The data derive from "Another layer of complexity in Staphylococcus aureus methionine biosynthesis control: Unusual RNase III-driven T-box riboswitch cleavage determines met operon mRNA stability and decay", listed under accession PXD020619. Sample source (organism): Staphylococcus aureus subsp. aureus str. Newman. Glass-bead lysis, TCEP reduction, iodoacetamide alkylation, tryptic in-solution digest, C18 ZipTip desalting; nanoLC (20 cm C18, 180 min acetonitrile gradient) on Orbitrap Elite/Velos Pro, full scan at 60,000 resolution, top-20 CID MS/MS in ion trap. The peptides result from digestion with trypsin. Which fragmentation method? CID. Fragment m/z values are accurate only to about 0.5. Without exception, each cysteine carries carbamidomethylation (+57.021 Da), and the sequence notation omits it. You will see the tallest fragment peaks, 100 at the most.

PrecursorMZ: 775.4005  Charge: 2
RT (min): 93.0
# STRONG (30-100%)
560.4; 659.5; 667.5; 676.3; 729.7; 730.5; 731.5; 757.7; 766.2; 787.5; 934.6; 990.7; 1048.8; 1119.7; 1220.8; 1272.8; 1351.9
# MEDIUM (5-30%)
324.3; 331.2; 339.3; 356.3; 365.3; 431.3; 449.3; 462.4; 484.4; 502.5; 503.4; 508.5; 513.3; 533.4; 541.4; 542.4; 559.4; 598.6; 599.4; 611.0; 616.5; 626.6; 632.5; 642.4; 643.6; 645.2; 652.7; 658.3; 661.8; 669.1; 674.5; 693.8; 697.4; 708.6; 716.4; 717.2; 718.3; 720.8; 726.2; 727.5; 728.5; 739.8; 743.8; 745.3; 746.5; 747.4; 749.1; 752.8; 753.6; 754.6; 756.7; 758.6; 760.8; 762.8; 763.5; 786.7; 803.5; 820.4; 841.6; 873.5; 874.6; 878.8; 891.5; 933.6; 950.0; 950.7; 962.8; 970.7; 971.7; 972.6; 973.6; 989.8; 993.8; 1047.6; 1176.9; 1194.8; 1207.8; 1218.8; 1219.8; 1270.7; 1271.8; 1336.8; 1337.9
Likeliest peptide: VVMTANFGAVGFSNK(+8)
Certainty: confident, 99%
Elemental formula: C63[13C]6H108N16[15N]2O20S
Error: +0.9 ppm
Bond coverage: 12 of 14
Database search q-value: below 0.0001
Measured neutral mass: 1548.786 Da
Interpreted peaks: 339.3: y(3)-NH3, 356.3: y(3), 431.3: b(4), 484.4: b(5)-H2O, 502.5: b(5), 503.4: y(4), 560.4: y(5), 599.4: b(6)-NH3, 611.0: y(12)(2+), 616.5: b(6), 659.5: y(6), 676.3: y(13)(2+), 726.2: y(14)(2+), 730.5: y(7), 731.5: y(7) iso1, 763.5: b(7), 766.2: precursor-H2O(2+), 787.5: y(8), 803.5: b(8)-NH3, 820.4: b(8), 873.5: b(9)-H2O, 874.6: b(9)-NH3, 891.5: b(9), 934.6: y(9), 972.6: b(10)-H2O, 990.7: b(10), 1047.6: b(11), 1048.8: y(10), 1119.7: y(11), 1220.8: y(12), 1351.9: y(13)